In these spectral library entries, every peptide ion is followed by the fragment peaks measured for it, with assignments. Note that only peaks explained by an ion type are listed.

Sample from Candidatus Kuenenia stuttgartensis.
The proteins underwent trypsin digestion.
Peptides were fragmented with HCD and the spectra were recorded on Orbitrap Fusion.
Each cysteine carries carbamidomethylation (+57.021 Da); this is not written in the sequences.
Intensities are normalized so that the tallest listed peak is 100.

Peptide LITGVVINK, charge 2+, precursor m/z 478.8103
129.103 12 y1-H2O
130.087 2 y1-NH3
147.114 6 y1
157.098 1 int. GV
159.077 3 int. TG
185.166 2 int. VI-CO
187.145 2 int. IT-CO
199.146 1 int. VV
199.182 100 a2
200.140 2 int. IN-CO
213.161 3 int. VI
215.140 3 int. IT
227.177 22 b2
228.135 3 int. IN
240.136 1 int. TGV-H2O
243.146 2 y2-H2O
244.130 5 y2-NH3
256.167 6 int. GVV
258.146 23 int. TGV
261.157 27 y2
327.204 2 int. VIN
328.225 2 b3
357.215 28 y3-NH3
369.251 2 int. GVVI
371.231 5 int. ITGV
374.242 26 y3
413.265 4 y8-H2O++
466.304 1 b5-H2O
469.807 2 precursor-H2O++
470.299 9 precursor-NH3++
473.310 17 y4
565.374 2 b6-H2O
572.380 5 y5
629.401 17 y6
712.439 2 y7-H2O
713.421 3 y7-NH3
730.450 79 y7
825.523 2 y8-H2O
843.534 6 y8
Reliability: 99%